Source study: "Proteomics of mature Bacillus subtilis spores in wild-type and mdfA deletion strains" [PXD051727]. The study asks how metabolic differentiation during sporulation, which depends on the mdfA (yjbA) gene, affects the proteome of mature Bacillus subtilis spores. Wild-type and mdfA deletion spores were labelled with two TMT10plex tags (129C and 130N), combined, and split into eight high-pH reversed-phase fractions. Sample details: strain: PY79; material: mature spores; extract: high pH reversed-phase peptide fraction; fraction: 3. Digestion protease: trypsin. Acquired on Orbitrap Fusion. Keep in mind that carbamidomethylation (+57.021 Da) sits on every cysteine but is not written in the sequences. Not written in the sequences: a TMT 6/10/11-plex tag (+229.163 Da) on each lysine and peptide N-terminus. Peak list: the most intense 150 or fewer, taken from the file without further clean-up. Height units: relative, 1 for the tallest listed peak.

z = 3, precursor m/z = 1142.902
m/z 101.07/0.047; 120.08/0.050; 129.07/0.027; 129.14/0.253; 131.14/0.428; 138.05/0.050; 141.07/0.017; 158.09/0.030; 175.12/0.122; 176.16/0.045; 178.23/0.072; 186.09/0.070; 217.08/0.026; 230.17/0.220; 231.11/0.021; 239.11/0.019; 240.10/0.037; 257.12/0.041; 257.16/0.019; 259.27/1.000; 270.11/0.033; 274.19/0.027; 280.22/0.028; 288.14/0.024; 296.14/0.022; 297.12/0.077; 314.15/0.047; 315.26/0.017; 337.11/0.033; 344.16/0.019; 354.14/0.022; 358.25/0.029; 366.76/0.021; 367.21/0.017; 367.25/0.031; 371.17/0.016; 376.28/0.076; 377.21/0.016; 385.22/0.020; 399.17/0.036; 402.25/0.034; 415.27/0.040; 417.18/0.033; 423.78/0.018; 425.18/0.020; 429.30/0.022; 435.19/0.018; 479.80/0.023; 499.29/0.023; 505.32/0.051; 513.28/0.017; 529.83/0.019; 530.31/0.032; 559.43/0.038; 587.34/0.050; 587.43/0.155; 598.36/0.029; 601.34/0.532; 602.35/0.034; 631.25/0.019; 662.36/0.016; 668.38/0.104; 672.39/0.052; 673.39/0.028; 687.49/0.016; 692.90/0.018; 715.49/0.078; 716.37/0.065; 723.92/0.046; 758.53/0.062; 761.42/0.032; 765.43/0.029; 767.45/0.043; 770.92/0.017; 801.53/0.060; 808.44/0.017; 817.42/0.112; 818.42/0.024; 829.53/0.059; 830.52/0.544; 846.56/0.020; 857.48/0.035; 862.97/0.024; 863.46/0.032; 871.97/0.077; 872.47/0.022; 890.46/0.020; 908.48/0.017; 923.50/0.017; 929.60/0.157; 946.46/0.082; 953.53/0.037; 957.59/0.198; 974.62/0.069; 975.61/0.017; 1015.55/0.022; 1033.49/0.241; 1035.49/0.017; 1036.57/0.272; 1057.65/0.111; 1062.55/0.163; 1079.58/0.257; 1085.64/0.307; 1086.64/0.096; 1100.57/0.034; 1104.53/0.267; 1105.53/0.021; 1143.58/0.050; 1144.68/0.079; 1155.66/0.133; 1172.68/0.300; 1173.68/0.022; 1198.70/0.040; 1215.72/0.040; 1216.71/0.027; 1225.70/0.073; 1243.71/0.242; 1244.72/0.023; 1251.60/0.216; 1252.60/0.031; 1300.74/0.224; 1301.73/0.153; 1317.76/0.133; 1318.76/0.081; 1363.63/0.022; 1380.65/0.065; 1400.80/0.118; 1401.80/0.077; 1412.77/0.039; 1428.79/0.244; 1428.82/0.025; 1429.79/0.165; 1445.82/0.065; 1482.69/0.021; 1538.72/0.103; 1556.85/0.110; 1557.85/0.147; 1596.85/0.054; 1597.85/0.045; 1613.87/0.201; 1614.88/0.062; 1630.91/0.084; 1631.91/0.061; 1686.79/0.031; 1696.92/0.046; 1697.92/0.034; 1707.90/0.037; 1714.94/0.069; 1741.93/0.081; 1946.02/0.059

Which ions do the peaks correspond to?
175.12 y1 +R, 274.19 y2 +V, 402.25 y3 +Q, 530.31 y4 +Q, 601.34 y5 +A, 716.37 y6 +D, 817.42 y7 +T, 946.46 y8 +E, 1033.49 y9 +S, 1104.53 y10 +A, 1251.60 y11 +F, 1380.65 y12 +E, 1538.72 y14 +GT, 587.43 b1 +K, 715.49 b2 +Q, 358.25 b2++, 829.53 b3 +N, 415.27 b3++, 957.59 b4 +Q, 1085.64 b5 +Q, 1172.68 b6 +S, 1243.71 b7 +A, 1300.74 b8 +G, 1428.79 b9 +Q, 1556.85 b10 +Q, 1613.87 b11 +G, 1741.93 b12 +Q, 1946.02 b14 +FG, 158.09 y1-NH3, 257.16 y2-NH3, 385.22 y3-NH3, 513.28 y4-NH3, 1363.63 y12-NH3, 1155.66 b6-NH3, 1225.70 b7-H2O, 1596.85 b11-NH3, 862.97 b12-NH3++, 559.43 a1, 687.49 a2, 801.53 a3, 929.60 a4, 1057.65 a5, 1144.68 a6, 1215.72 a7, 1400.80 a9, 129.07 internal AG, 186.09 internal GQ, 217.08 internal SE, 257.12 internal QQ, 314.15 internal GQQ, 344.16 internal QQS, 371.17 internal QNQ, 435.19 internal FGTE, 101.07 Imm-Q, 120.08 Imm-F, 230.17 cleaved tag, 129.14 tag reporter, 131.14 tag reporter, 602.35 y5 13C, 818.42 y7 13C, 1086.64 b5 13C, 1105.53 y10 13C, 1173.68 b6 13C, 1244.72 b7 13C, 1252.60 y11 13C, 1301.73 b8 13C, 1401.80 a9 13C, 1429.79 b9 13C, 1557.85 b10 13C, 1597.85 b11-NH3 13C, 1614.88 b11 13C

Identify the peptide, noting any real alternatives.
KQNQQSAGQQGQFGTEFASETDAQQVR - very high, 99%

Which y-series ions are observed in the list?
y1, y2, y3, y4, y5, y6, y7, y8, y9, y10, y11, y12 and y14.

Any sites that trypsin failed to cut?
The chain stayed uncut after K1, which makes 1.

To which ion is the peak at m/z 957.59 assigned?
Ion b4 is the peak at m/z 957.59: the first 4 residues (KQNQ), charge 1+.